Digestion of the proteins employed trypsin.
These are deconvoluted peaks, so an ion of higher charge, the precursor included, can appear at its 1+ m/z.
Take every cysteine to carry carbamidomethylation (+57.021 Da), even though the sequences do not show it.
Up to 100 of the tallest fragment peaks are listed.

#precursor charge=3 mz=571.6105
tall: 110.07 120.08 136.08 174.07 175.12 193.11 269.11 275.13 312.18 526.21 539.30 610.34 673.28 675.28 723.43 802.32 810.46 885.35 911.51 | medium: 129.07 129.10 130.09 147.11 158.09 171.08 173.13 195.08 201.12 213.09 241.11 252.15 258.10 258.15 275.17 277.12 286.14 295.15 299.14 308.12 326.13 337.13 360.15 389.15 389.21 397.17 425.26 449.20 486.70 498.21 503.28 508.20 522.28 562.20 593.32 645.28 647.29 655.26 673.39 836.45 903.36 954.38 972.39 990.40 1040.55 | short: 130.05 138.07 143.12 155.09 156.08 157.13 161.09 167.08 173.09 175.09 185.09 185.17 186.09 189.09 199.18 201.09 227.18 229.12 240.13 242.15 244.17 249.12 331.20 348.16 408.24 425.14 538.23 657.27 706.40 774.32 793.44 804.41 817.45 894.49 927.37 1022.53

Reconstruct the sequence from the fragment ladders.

The 3+ precursor at m/z 571.6105 corresponds to a neutral mass of 1711.810 Da.

y ions read from the C-terminal end; the starting point is water plus a proton (19.018):
y1 175.12: +156.10 = R
y2 312.18: +137.06 = H
y3 425.26: +113.08 = L/I
y4 539.30: +114.04 = N
y5 610.34: +71.04 = A
y6 723.43: +113.09 = L/I
y7 810.46: +87.03 = S
y8 911.51: +101.05 = T
y9 1040.55: +129.04 = E
Last y -> MH+ (whole peptide): 672.27 = residues left unassigned

The b ladder begins at 1.007 (a proton) and is read from the N-terminus:
b2 269.11: +268.10 = a mass that would fit H + M
b3 326.13: +57.02 = G
b4 397.17: +71.04 = A
b5 526.21: +129.04 = E
b6 673.28: +147.07 = F
b7 802.32: +129.04 = E
b8 903.36: +101.04 = T
b9 990.40: +87.04 = S

Sequence with mass gaps: [268.10 Da]GAEFETSLANLHR. Read L as L or I.

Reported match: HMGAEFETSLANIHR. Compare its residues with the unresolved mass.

- HM: calculated 268.099, observed 268.10
Total: 1711.810 Da calculated, 1711.810 Da from the precursor.

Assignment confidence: secure, 99%
Ions assigned: 610.34 is y5, 120.08 is immonium F, 110.07 is immonium H, 526.21 is b5, 175.12 is y1, 673.28 is b6, 539.30 is y4, 810.46 is y7, 723.43 is y6, 269.11 is b2, 802.32 is b7, 911.51 is y8, 312.18 is y2, 885.35 is b8-H2O, 397.17 is b4, 277.12 is int(EF), 295.15 is y2-NH3, 972.39 is b9-H2O, 425.26 is y3, 173.13 is int(SL-CO), 645.28 is a6, 201.12 is int(SL), 593.32 is y5-NH3, 903.36 is b8, 1040.55 is y9, 990.40 is b9, 522.28 is y4-NH3, 171.08 is int(TS-H2O), 326.13 is b3, 241.11 is a2, 498.21 is a5, 486.70 is b9-H2O^2, 655.26 is b6-H2O, 129.07 is int(GA), 158.09 is y1-NH3, 308.12 is b3-H2O, 389.15 is int(MGAE), 508.20 is b5-H2O, 249.12 is int(EF-CO), 201.09 is int(AE), 408.24 is y3-NH3, 774.32 is a7, 186.09 is int(AN), 793.44 is y7-NH3, 173.09 is int(AE-CO), 1022.53 is y9-H2O, 189.09 is int(TS), 161.09 is int(TS-CO), 706.40 is y6-NH3, 894.49 is y8-NH3